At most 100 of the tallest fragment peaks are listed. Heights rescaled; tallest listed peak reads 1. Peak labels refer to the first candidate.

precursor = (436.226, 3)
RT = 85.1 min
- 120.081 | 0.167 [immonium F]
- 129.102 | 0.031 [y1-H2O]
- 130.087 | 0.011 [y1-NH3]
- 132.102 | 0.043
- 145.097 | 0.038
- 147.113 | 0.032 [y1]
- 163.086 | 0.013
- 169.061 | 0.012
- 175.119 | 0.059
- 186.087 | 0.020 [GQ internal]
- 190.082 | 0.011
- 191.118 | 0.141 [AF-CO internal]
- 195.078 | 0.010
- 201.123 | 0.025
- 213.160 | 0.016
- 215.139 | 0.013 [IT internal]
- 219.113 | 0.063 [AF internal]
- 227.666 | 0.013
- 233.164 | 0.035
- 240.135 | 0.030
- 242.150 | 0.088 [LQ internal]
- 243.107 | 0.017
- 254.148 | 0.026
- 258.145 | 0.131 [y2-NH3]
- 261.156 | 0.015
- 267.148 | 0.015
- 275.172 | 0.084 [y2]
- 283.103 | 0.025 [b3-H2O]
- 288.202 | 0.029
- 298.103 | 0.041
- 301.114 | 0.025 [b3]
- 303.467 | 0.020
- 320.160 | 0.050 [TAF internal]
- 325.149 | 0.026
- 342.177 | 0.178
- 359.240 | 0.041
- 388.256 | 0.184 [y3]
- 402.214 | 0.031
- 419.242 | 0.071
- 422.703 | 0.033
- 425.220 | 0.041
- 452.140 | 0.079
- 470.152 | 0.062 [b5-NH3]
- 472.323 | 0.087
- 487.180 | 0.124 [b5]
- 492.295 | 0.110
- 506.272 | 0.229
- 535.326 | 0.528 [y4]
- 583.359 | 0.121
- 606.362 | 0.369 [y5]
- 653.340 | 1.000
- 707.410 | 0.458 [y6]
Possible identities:
1. DGQEGITAFLQK [firm]
Molecular formula: C57H91N15O20
Monoisotopic mass: 1305.6565 Da
Intensity explained: 51%
Cleavages seen: 8 of 11
Protein: Enoyl-CoA hydratase domain-containing protein 3, mitochondrial (ECHDC3, Q96DC8)
Residues: 282-293
Species: Homo sapiens
Measured neutral mass: 1305.656 Da

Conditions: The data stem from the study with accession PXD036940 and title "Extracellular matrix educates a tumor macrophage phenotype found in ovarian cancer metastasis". organism=Homo sapiens. Conditions of this sample: clinical group: ovarian cancer metastasis; extract: ECM enrichment, urea solubilization, trypsin digest. Digestion: trypsin. Spectra from Q Exactive.